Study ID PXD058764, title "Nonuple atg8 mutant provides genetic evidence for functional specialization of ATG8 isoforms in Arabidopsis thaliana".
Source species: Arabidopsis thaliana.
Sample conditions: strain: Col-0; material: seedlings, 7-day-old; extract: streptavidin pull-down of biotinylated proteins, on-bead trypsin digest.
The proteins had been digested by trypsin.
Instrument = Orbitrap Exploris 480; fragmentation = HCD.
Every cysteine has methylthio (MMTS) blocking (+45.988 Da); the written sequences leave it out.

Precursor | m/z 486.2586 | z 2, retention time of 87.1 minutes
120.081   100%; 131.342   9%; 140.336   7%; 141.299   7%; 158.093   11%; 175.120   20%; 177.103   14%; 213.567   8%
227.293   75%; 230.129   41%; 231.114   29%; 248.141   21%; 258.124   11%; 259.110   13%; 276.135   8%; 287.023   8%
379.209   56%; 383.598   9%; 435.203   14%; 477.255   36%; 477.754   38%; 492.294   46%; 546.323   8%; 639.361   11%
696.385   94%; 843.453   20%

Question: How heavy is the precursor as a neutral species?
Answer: 970.503 Da; that is (m/z − 1.00728) times 2.

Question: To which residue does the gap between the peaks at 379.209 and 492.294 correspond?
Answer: Here the gap is 113.085, a match for leucine or isoleucine (L/I) with its residue mass of 113.084.

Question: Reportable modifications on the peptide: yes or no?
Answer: No, nothing to report.

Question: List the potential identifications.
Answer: QFGFIGFR, confident, 99%

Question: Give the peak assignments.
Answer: 120.081 -> Imm-F, 158.093 -> y1-NH3, 175.120 -> y1, 248.141 -> a2, 258.124 -> b2-H2O, 259.110 -> b2-NH3, 276.135 -> b2, 379.209 -> y3, 477.255 -> parent-H2O++, 477.754 -> parent-H2O++ isotope, 492.294 -> y4, 639.361 -> y5, 696.385 -> y6, 843.453 -> y7

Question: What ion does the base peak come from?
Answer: m/z 120.081, ion Imm-F, the immonium ion of phenylalanine.

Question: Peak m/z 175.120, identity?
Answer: mz=175.120; ion=y1; description=the last residue (R), charge 1+